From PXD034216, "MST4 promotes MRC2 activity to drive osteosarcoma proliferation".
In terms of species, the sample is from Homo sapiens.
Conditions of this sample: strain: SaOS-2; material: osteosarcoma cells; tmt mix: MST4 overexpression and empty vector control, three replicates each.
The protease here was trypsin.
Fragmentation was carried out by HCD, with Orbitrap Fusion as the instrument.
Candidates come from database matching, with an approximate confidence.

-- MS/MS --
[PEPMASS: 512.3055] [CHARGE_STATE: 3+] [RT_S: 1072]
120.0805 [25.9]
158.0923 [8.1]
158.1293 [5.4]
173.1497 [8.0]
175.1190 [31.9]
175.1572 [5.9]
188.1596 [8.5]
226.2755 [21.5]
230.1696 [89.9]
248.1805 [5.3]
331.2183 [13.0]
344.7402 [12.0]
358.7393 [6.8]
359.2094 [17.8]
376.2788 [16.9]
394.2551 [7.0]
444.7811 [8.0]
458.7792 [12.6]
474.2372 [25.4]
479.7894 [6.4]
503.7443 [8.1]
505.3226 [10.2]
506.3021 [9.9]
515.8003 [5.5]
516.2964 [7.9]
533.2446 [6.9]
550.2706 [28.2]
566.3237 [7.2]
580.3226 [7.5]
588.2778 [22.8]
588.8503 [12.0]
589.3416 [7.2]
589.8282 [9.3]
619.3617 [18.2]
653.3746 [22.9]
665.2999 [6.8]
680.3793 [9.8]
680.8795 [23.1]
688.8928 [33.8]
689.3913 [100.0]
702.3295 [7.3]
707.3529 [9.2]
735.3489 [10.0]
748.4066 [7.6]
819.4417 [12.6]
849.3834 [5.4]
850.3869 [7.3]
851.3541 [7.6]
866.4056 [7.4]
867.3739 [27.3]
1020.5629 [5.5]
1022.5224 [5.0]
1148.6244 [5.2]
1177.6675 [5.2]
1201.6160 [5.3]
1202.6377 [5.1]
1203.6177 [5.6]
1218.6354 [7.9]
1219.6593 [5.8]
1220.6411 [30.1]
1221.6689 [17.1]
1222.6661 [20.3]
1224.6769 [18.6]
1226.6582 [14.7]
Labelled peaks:
230.1696 → whole tag
331.2183 → a1
358.7393 → b2++
359.2094 → b1
376.2788 → y1
394.2551 → b3++
458.7792 → b4++
505.3226 → y2
506.3021 → prec-H2O+++
515.8003 → b5++
580.3226 → b6++
588.8503 → y6++
619.3617 → y3
748.4066 → y4
819.4417 → y5
Putative IDs:
1. [+229.1629]-EK[+229.1629]AENEK[+229.1629] (high, 99%)
Modified residues: a TMT 6/10/11-plex tag on the N-terminus, a TMT 6/10/11-plex tag on K2 and a TMT 6/10/11-plex tag on K7 | Theoretical neutral mass: 1533.8971 Da | Mass error: -1.6 ppm | Backbone bonds with an ion: 6 of 6 | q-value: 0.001 | Protein: Nucleoprotein TPR (TPR, P12270) | Protein's organism: Homo sapiens | Neutral mass: 1533.895 Da | Stretches of unproven order: none